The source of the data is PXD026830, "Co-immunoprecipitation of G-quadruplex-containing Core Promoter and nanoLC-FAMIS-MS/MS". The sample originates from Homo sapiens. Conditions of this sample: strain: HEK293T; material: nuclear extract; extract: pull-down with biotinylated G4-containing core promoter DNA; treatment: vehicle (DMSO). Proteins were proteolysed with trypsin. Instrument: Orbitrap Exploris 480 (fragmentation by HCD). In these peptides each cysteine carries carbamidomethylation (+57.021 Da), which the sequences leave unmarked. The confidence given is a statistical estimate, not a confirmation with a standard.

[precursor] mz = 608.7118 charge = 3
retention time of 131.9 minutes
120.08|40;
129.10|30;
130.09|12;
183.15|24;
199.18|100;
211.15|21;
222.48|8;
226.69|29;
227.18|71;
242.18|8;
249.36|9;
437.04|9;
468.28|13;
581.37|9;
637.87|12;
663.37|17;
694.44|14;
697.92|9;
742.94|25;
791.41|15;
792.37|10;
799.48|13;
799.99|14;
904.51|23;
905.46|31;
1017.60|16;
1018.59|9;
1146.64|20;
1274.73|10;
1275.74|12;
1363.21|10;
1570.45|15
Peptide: LILPLKEILQNTTSLK, probability 99%
Mods: none; Calculated mass: 1823.1132 Da; Cleavages seen: 8 of 15; Protein match: Small subunit processome component 20 homolog (UTP20, O75691); Protein positions: 1980-1995; Taxon: Homo sapiens; Measured neutral mass: 1823.114 Da; Residues the ladder does not order: P4-L5, N11-K16
Fragment annotation:
y1-H2O 129.10
y1-NH3 130.09
int LP-CO 183.15
a2 199.18
int LP 211.15
b2 227.18
int PLKE 468.28
int PLKEI 581.37
y11++ 637.87
y6 663.37
y13++ 742.94
y7 791.41
y14++ 799.48
y14++ 13C 799.99
y8 904.51
y9 1017.60
y10 1146.64
y11 1274.73
y11 13C 1275.74